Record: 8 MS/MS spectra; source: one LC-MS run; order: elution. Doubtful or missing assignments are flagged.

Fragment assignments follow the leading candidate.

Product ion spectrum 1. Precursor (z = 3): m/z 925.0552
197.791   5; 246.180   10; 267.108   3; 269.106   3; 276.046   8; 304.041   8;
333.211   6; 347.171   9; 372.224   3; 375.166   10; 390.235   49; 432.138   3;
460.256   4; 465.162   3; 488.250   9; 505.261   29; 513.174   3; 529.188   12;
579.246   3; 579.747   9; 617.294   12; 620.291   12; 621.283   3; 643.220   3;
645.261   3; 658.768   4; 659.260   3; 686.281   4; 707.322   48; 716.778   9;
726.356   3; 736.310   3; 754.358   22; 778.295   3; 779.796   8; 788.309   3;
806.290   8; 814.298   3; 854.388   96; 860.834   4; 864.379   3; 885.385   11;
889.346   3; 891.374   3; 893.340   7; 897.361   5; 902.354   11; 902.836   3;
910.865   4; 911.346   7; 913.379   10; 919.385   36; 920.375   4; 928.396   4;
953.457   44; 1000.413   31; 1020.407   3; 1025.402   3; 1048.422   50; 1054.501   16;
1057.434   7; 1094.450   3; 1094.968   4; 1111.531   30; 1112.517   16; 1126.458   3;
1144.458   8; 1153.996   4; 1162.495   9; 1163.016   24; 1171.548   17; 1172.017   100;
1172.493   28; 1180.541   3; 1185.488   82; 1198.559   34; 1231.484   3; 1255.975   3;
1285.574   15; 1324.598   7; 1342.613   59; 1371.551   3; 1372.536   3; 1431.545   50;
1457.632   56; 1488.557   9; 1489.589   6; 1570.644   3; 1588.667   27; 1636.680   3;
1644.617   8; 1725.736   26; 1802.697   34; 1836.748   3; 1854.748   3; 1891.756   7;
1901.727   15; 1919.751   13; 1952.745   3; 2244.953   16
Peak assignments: 246.180 y(2) +VK | 333.211 y(3) +S | 390.235 y(4) +G | 505.261 y(5) +D | 620.291 y(6) +D | 707.322 y(7) +S | 854.388 y(8) +F | 953.457 y(9) +V | 1054.501 y(10) +T | 1111.531 y(11) +G | 1198.559 y(12) +S | 1285.574 y(13) +S | 1342.613 y(14) +G | 1457.632 y(15) +D | 1588.667 y(16) +M | 1725.736 y(17) +H | 1854.748 y(18) +E | 2244.953 y(22) | 304.041 b(2) +C[Pyro-carbamidomethyl]C[Carbamidomethyl] | 432.138 b(3) +K | 529.188 b(4) +P | 643.220 b(6) +GG | 806.290 b(7) +Y | 919.385 b(8) +I | 1048.422 b(9) +E | 1185.488 b(10) +H | 658.768 b(11)(2+) +M | 1431.545 b(12) +D | 1488.557 b(13) +G | 788.309 b(14)(2+) +S | 910.865 b(17)(2+) +SGT | 1919.751 b(18) +V | 372.224 y(4)-H2O | 1180.541 y(12)-H2O | 1324.598 y(14)-H2O | 1570.644 y(16)-H2O | 1836.748 y(18)-H2O | 1057.434 y(20)-NH3(2+) | 1162.495 y(23)-H2O(2+) | 1163.016 y(23)-NH3(2+) | 902.354 b(8)-NH3 | 779.796 b(14)-NH3(2+) | 1644.617 b(15)-H2O | 1802.697 b(17)-H2O | 1901.727 b(18)-H2O | 1025.402 b(19)-NH3(2+) | 1126.458 b(21)-NH3(2+) | 1255.975 b(24)-NH3(2+) | 276.046 a(2) | 778.295 a(7) | 267.108 internal-EH | 269.106 internal-HM | 375.166 internal-PGGY | 465.162 internal-FSDD | 488.250 internal-PGGYI | 513.174 internal-EHMD | 617.294 internal-PGGYIE
Peptide call: C[Pyro-carbamidomethyl]C[Carbamidomethyl]KPGGYIEHMDGSSGTVFSDDGSVK, 0.90

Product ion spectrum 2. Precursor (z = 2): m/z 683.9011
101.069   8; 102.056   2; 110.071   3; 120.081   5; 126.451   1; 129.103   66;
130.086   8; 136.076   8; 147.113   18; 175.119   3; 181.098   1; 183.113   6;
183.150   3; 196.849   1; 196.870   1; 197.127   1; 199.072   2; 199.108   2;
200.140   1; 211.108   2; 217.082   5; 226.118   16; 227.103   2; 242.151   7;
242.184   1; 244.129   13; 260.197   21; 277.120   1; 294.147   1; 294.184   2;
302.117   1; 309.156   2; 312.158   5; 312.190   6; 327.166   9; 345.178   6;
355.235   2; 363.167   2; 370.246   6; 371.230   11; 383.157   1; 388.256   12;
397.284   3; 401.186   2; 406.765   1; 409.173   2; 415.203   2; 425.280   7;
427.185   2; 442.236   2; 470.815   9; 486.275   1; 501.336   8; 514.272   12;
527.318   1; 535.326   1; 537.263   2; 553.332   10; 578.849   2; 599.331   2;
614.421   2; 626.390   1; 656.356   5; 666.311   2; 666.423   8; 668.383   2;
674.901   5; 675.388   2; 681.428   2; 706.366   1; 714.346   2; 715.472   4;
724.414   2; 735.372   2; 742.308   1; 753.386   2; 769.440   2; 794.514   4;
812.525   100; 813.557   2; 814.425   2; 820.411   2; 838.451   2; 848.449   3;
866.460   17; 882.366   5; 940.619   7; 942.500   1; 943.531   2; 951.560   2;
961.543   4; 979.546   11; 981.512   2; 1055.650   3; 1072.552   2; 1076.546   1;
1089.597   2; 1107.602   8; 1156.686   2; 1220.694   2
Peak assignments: 147.113 y(1) +K | 260.197 y(2) +L | 388.256 y(3) +Q | 501.336 y(4) +I | 614.421 y(5) +L | 715.472 y(6) +T | 812.525 y(7) +P | 406.765 y(7)(2+) | 940.619 y(8) +K | 470.815 y(8)(2+) | 1055.650 y(9) +D | 1156.686 y(10) +T | 578.849 y(10)(2+) | 211.108 b(2) +[Glu->pyro-Glu]-EV | 312.158 b(3) +T | 427.185 b(4) +D | 753.386 b(7) +KPT | 866.460 b(8) +L | 979.546 b(9) +I | 1107.602 b(10) +Q | 1220.694 b(11) +L | 129.103 y(1)-H2O | 130.086 y(1)-NH3 | 242.184 y(2)-H2O | 370.246 y(3)-H2O | 371.230 y(3)-NH3 | 794.514 y(7)-H2O | 294.147 b(3)-H2O | 409.173 b(4)-H2O | 537.263 b(5)-H2O | 735.372 b(7)-H2O | 848.449 b(8)-H2O | 961.543 b(9)-H2O | 1089.597 b(10)-H2O | 183.113 a(2) | 674.901 precursor-H2O(2+) | 675.388 precursor-NH3(2+) | 181.098 internal-PT-H2O | 199.072 internal-TD-H2O | 199.108 internal-PT | 217.082 internal-TD | 242.151 internal-IQ | 244.129 internal-DK | 294.184 internal-PTL-H2O | 312.190 internal-PTL | 327.166 internal-TDK-H2O | 345.178 internal-TDK | 355.235 internal-LIQ | 553.332 internal-PTLIQ | 666.423 internal-PTLIQL | 102.056 Imm-E
Peptide call: [Glu->pyro-Glu]-EVTDKPTLIQLK, 0.70

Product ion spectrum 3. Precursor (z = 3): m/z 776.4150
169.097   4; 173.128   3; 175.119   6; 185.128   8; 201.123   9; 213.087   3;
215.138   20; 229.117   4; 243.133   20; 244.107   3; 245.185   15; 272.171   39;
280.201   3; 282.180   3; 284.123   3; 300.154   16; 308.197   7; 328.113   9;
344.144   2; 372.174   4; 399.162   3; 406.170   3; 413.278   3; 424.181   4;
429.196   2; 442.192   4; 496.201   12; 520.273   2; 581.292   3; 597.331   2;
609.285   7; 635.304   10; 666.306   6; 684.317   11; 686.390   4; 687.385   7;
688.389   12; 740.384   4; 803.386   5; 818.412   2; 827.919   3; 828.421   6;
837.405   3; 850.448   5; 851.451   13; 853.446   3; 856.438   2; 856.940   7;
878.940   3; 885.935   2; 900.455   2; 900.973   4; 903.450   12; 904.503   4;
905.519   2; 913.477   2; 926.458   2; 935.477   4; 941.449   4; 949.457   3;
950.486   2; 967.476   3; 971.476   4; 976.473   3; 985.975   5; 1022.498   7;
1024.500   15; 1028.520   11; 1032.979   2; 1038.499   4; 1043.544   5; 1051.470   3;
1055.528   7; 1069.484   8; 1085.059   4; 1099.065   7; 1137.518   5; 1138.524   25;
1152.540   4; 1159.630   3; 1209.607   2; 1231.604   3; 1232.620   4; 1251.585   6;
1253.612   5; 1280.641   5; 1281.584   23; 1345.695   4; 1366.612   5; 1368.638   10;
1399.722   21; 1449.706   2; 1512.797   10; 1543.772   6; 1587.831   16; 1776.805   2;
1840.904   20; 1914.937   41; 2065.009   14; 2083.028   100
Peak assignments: 245.185 y(2) +IL | 413.278 y(4) +PA | 740.384 y(7) +PDD | 243.133 b(2) +IE | 372.174 b(3) +E | 429.196 b(4) +G | 684.317 b(7) +PSA | 1038.499 b(10) +PKE | 1152.540 b(11) +N | 1280.641 b(12) +K | 1587.831 b(15) +PPI | 900.455 b(17)(2+) +PD | 1914.937 b(18) +D | 2083.028 b(20) +PA | 666.306 b(7)-H2O | 949.457 b(18)-NH3(2+) | 2065.009 b(20)-H2O | 215.138 a(2) | 282.180 internal-PAI | 284.123 internal-EGP | 308.197 internal-PPI | 328.113 internal-PDD | 496.201 internal-PDDPA | 520.273 internal-PPIPD | 597.331 internal-PKENK | 609.285 internal-PDDPAI | 635.304 internal-PPIPDD
Peptide call: IEEGPSAPKENKPPIPDDPAIL, 0.90

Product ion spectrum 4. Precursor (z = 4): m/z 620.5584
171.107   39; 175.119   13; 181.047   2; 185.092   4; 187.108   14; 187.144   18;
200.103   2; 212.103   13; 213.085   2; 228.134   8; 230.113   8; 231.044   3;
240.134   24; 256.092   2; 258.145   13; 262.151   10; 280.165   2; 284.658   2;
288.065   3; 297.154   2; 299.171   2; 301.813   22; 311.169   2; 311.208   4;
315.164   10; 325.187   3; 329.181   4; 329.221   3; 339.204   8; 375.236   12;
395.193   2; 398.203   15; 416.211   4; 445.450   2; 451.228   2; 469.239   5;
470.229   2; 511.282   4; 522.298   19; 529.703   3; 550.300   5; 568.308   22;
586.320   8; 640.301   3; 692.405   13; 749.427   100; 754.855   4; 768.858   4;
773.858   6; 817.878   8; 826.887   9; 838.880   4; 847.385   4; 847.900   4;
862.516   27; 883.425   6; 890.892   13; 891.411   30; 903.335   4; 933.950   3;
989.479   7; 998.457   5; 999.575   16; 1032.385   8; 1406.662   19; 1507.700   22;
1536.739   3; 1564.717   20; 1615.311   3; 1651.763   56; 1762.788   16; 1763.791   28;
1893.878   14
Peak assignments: 175.119 y(1) +R | 262.151 y(2) +S | 375.236 y(3) +L | 522.298 y(4) +F | 692.405 y(6) +GL | 749.427 y(7) +G | 862.516 y(8) +L | 999.575 y(9) +H | 847.385 y(14)(2+) | 1893.878 y(16) +IS | 258.145 b(3) +VAS | 586.320 b(6) +VQT | 838.880 y(14)-NH3(2+) | 1762.788 y(15)-H2O | 1763.791 y(15)-NH3 | 240.134 b(3)-H2O | 339.204 b(4)-H2O | 568.308 b(6)-H2O | 187.108 internal-SV | 212.103 internal-QT-H2O | 228.134 internal-VQ | 230.113 internal-QT | 297.154 internal-SVQ-H2O | 311.169 internal-VQT-H2O | 315.164 internal-SVQ | 329.181 internal-VQT | 416.211 internal-SVQT
Peptide call: VASVQTISGTGAC[Glutathione]HLGGLFLSR, 0.85

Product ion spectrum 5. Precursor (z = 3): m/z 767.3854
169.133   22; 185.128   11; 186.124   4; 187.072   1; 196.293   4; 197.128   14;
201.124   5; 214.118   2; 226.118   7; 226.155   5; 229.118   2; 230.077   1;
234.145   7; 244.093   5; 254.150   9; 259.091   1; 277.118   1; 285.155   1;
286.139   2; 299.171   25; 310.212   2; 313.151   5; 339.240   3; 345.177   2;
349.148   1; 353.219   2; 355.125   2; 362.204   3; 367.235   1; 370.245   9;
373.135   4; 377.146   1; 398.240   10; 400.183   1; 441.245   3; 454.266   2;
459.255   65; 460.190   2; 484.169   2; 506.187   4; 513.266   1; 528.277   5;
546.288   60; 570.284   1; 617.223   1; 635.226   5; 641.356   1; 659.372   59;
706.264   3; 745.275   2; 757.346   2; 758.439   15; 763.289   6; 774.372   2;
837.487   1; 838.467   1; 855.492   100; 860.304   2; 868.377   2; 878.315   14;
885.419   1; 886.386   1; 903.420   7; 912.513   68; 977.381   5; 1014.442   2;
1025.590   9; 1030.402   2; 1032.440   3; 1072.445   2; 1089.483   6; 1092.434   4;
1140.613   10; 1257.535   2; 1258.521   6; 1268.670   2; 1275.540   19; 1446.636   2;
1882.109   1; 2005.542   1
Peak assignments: 234.145 y(2) +SK | 362.204 y(3) +Q | 459.255 y(4) +P | 546.288 y(5) +S | 659.372 y(6) +I | 758.439 y(7) +V | 855.492 y(8) +P | 912.513 y(9) +G | 1025.590 y(10) +L | 1140.613 y(11) +D | 1268.670 y(13) +GA | 185.128 b(2) +AL | 299.171 b(3) +N | 398.240 b(4) +V | 513.266 b(5) +N[Deamidated] | 570.284 b(6) +G | 774.372 b(8) +GF | 903.420 b(9) +E | 1089.483 b(11) +EG | 1275.540 b(13) +AD | 345.177 y(3)-NH3 | 441.245 y(4)-H2O | 528.277 y(5)-H2O | 641.356 y(6)-H2O | 837.487 y(8)-H2O | 838.467 y(8)-NH3 | 757.346 b(8)-NH3 | 886.386 b(9)-NH3 | 1014.442 b(10)-H2O | 1257.535 b(13)-H2O | 1258.521 b(13)-NH3 | 370.245 a(4) | 169.133 internal-PV-CO | 186.124 internal-NV-CO | 187.072 internal-EG | 197.128 internal-PV | 201.124 internal-IS | 214.118 internal-NV | 226.118 internal-PQ | 229.118 internal-DL | 230.077 internal-N[Deamidated]GG | 244.093 internal-GAD | 254.150 internal-GPV | 259.091 internal-EE | 277.118 internal-FE | 286.139 internal-DLG | 310.212 internal-PVI | 313.151 internal-SPQ | 367.235 internal-LGPV | 373.135 internal-EGAD | 377.146 internal-N[Deamidated]GGF | 400.183 internal-SPQS
Peptide call: ALNVN[Deamidated]GGFEEGADLGPVISPQSK, 0.99

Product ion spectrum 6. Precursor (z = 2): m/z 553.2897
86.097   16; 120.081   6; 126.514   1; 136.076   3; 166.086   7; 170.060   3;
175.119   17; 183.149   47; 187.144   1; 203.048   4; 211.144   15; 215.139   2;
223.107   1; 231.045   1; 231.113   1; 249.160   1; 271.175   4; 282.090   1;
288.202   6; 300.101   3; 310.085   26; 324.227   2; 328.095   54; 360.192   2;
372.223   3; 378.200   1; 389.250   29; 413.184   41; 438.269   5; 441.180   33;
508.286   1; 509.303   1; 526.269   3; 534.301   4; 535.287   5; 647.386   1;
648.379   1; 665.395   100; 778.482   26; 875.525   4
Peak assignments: 175.119 y(1) +R | 288.202 y(2) +L | 389.250 y(3) +T | 665.395 y(5) +IY | 778.482 y(6) +I | 875.525 y(7) +P | 438.269 y(7)(2+) | 231.045 b(2) +C[Pyro-carbamidomethyl]S | 328.095 b(3) +P | 441.180 b(4) +I | 271.175 y(2)-NH3 | 372.223 y(3)-NH3 | 534.301 y(4)-H2O | 535.287 y(4)-NH3 | 647.386 y(5)-H2O | 310.085 b(3)-H2O | 203.048 a(2) | 300.101 a(3) | 413.184 a(4) | 183.149 internal-PI-CO | 187.144 internal-TL-CO | 211.144 internal-PI | 215.139 internal-TL | 324.227 internal-PII | 360.192 internal-IYT-H2O | 378.200 internal-IYT | 86.097 Imm-L/I | 136.076 Imm-Y
Peptide call: C[Pyro-carbamidomethyl]SPIIYTLR, 0.75

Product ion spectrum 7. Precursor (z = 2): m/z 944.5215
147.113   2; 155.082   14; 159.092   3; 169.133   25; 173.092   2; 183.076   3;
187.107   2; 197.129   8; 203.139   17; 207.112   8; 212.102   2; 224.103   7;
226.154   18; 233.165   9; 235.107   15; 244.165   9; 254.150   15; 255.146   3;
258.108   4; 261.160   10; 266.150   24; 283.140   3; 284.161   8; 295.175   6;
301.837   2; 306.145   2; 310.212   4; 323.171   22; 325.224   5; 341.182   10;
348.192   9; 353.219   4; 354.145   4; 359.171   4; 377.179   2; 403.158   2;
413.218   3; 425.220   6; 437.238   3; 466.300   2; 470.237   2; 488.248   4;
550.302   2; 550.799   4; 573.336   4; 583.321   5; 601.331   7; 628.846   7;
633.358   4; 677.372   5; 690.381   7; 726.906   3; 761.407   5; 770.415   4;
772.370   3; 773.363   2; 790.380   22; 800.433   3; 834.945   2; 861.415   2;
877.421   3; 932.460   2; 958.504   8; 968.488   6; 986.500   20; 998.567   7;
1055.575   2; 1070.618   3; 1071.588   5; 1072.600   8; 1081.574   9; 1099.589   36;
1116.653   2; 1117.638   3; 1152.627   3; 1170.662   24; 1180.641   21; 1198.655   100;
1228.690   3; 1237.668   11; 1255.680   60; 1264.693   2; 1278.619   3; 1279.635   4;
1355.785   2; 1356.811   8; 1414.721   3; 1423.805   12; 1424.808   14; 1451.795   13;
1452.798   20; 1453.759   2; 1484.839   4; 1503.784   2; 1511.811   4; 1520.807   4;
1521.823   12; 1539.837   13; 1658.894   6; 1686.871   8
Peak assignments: 203.139 y(2) +LA | 437.238 y(4) +SF | 633.358 y(6) +PV | 690.381 y(7) +G | 1355.785 y(13) | 258.108 b(3) +EAG | 790.380 b(7) | 986.500 b(9) +PV | 1099.589 b(10) +L | 550.302 b(10)(2+) | 1198.655 b(11) +V | 1255.680 b(12) +G | 1451.795 b(14) +PV | 183.076 b(2)-H2O | 772.370 b(7)-H2O | 773.363 b(7)-NH3 | 968.488 b(9)-H2O | 1081.574 b(10)-H2O | 1180.641 b(11)-H2O | 1237.668 b(12)-H2O | 1520.807 b(15)-H2O | 1521.823 b(15)-NH3 | 761.407 b(15)-NH3(2+) | 834.945 b(16)-NH3(2+) | 173.092 a(2) | 958.504 a(9) | 1071.588 a(10) | 1170.662 a(11) | 1423.805 a(14) | 155.082 internal-GP | 169.133 internal-PV-CO | 187.107 internal-VS | 197.129 internal-PV | 207.112 internal-SF-CO | 233.165 internal-FL-CO | 235.107 internal-SF | 254.150 internal-VGP | 261.160 internal-FL | 266.150 internal-PVS-H2O | 284.161 internal-PVS | 310.212 internal-PVL | 341.182 internal-GPVS | 348.192 internal-SFL | 353.219 internal-VGPV | 359.171 internal-FQT-H2O | 377.179 internal-FQT | 466.300 internal-PVLVG | 1424.808 a(14) M+1 | 1452.798 b(14) M+1
Peptide call: EAGFQTRPVLVGPVSFLA, 0.99

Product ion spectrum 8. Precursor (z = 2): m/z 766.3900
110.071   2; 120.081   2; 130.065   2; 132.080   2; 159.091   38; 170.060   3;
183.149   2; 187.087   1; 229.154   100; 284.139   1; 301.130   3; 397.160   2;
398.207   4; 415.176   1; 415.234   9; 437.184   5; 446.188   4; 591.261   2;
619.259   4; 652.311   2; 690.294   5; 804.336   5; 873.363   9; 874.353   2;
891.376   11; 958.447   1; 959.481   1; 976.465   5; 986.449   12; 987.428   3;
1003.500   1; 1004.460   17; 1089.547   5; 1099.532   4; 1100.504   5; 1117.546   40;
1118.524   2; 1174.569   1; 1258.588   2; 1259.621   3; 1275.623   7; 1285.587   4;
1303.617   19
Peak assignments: 229.154 y(2) +PL | 415.234 y(3) +W | 301.130 b(2) +HY | 415.176 b(3) +N | 619.259 b(5) +GF | 690.294 b(6) +A | 804.336 b(7) +N | 891.376 b(8) +S | 446.188 b(8)(2+) | 1004.460 b(9) +I | 1117.546 b(10) +L | 1303.617 b(11) +W | 652.311 b(11)(2+) | 397.160 b(3)-H2O | 873.363 b(8)-H2O | 874.353 b(8)-NH3 | 437.184 b(8)-H2O(2+) | 986.449 b(9)-H2O | 987.428 b(9)-NH3 | 1099.532 b(10)-H2O | 1100.504 b(10)-NH3 | 1285.587 b(11)-H2O | 976.465 a(9) | 1089.547 a(10) | 1275.623 a(11) | 284.139 internal-WP | 110.071 Imm-H | 120.081 Imm-F | 159.091 Imm-W
Peptide call: HYNGFANSILWPL, 0.99

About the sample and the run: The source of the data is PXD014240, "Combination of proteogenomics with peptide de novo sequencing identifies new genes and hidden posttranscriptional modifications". The sample was obtained from Sordaria macrospora. The sample: strain: R19027 (wild type); genotype: wild type; genome: PRJNA391581; material: mycelium; time: 7 days; medium: BMM liquid medium; method: trypsin digestion, pH 8. enzyme=trypsin.